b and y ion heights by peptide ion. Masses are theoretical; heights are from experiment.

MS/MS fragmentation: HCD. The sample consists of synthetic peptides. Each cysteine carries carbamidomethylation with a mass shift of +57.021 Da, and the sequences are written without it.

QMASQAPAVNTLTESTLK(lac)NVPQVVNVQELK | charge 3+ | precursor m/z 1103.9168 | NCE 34
147.113 17 y1
260.106 14 b2
260.197 8 y2
331.143 16 b3
616.366 10 y5
617.271 12 b6
730.409 27 y6
829.478 13 y7
884.429 12 b9
928.546 15 y8
1153.658 100 y10

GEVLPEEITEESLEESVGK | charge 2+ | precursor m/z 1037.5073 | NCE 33
147.113 7 y1
187.071 70 b2
204.134 18 y2
286.140 100 b3
303.203 7 y3
390.235 16 y4
399.224 4 b4
519.277 15 y5
648.320 16 y6
754.362 2 b7
761.404 6 y7
838.399 8 y15^2+
848.436 16 y8
977.479 13 y9
1106.521 15 y10
1207.569 44 y11
1320.653 14 y12
1449.696 12 y13
1578.738 4 y14
1675.791 36 y15

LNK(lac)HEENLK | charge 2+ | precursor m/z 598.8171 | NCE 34
147.113 75 y1
228.134 21 b2
260.197 17 y2
283.158 4 b4^2+
374.240 14 y3
385.196 10 y6^2+
428.250 28 b3
469.222 8 b7^2+
485.254 40 y7^2+
503.282 18 y4
525.764 7 b8^2+
542.275 52 y8^2+
565.309 13 b4
632.325 45 y5
694.352 10 b5
769.384 100 y6
823.394 31 b6
937.437 45 b7
969.500 33 y7
1050.521 16 b8
1083.543 12 y8

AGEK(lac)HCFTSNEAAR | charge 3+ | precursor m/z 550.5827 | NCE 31
129.066 29 b2
159.100 2 y3^2+
175.119 100 y1
246.156 23 y2
258.108 6 b3
280.643 1 y5^2+
298.145 2 b5^2+
317.193 46 y3
324.159 11 y6^2+
374.683 3 y7^2+
446.236 46 y4
448.217 1 y8^2+
458.225 10 b4
560.279 44 y5
595.283 39 b5
596.762 1 y10^2+
647.311 74 y6
696.820 5 y11^2+
748.358 42 y7
761.341 1 y12^2+
789.852 4 y13^2+
895.427 14 y8
1003.430 1 b8
1090.462 3 b9

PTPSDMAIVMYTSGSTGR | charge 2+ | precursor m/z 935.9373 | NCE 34
175.119 100 y1
199.108 17 b2
333.188 16 y3
828.385 25 y8
959.425 41 y9
1058.494 50 y10
1171.578 21 y11
1242.615 26 y12
1575.714 20 y15

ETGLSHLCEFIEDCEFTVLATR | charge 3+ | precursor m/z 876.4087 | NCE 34
175.119 28 y1
231.098 5 b2
276.167 17 y2
288.119 4 b3
347.204 43 y3
460.288 63 y4
514.229 4 b9^2+
559.356 45 y5
587.763 7 b10^2+
625.294 9 b6
644.306 2 b11^2+
660.404 84 y6
738.378 20 b7
807.472 100 y7
898.409 18 b8
936.515 52 y8
945.424 4 y15^2+
1027.451 51 b9
1096.546 49 y9
1174.520 69 b10
1176.530 20 b20^2+
1199.064 3 y20^2+
1211.573 58 y10
1287.604 28 b11
1340.615 60 y11
1416.646 9 b12
1453.699 9 y12
1531.673 11 b13